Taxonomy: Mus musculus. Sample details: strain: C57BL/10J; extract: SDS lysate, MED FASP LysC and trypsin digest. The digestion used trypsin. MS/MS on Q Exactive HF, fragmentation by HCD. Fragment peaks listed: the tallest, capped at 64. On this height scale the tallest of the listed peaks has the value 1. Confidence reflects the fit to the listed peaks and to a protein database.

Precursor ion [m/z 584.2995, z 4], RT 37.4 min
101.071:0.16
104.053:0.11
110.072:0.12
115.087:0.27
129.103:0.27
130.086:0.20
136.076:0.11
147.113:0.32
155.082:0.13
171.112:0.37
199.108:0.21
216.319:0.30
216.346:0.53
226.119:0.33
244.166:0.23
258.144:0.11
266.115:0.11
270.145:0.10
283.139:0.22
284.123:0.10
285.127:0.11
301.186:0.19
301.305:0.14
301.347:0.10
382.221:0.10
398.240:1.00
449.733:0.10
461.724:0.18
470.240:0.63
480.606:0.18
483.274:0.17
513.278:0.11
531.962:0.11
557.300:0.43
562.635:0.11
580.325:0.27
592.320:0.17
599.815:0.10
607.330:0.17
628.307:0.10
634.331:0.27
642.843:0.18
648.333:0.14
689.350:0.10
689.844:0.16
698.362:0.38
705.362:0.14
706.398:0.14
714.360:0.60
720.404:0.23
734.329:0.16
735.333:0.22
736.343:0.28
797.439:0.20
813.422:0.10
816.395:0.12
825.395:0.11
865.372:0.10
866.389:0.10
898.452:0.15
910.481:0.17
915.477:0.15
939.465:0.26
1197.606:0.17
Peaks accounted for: Q immonium (101.071), M immonium (104.053), y1-H2O (129.103), y1-NH3 (130.086), y1 (147.113), internal GP (155.082), a2 (171.112), b2 (199.108), internal PQ (226.119), internal PQG (283.139), y3 (301.186), internal PQR (382.221), y4 (398.240), y9-NH3++ (461.724), y9++ (470.240), b11++ (557.300), b5 (580.325), b13++ (634.331), b14-H2O++ (689.350), b14-NH3++ (689.844), b14++ (698.362), y7 (714.360), y8-NH3 (825.395), y9 (939.465)
Call: TPPQRPPPQGGPGQPQGMQPPGK 0.90
Molecular formula: C101H160N32O30S | Share of listed intensity explained: 52% | From protein: Synapsin-2 (Syn2, Q64332) | Measured neutral mass: 2333.169 Da | Order taken from the database: T1-P2, P3-R5, P6-G11, P12-G13, P15-Q16, G17-Q19, P21-G22